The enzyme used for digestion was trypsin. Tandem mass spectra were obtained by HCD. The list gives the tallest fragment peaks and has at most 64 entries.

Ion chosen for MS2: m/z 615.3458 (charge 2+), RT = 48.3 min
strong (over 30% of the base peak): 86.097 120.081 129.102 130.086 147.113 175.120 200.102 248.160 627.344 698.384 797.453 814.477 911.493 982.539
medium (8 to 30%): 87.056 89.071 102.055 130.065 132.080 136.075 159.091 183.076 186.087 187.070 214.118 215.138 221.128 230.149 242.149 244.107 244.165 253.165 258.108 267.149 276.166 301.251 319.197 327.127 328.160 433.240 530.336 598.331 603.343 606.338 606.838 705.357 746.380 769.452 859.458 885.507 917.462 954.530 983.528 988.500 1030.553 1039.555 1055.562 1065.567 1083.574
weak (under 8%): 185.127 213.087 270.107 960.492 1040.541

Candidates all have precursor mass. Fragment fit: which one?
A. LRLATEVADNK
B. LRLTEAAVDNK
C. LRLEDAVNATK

C - LRLEDAVNATK. b and y ions matched in the spectrum: 3 for A, 4 for B and 12 for C.

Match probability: 99%
Matched peaks: 86.097 -> L/I immonium; 87.056 -> N immonium; 102.055 -> E immonium; 129.102 -> y1-18; 130.086 -> y1-17; 147.113 -> y1; 186.087 -> internal-NA; 187.070 -> internal-DA; 214.118 -> internal-VN; 230.149 -> y2-18; 248.160 -> y2; 253.165 -> b2-17; 319.197 -> y3; 433.240 -> y4; 603.343 -> y6; 606.338 -> precursor-18^2+; 606.838 -> precursor-17^2+; 627.344 -> b5; 698.384 -> b6; 769.452 -> a7; 797.453 -> b7; 911.493 -> b8; 954.530 -> a9; 960.492 -> y9; 982.539 -> b9; 1065.567 -> b10-18; 1083.574 -> b10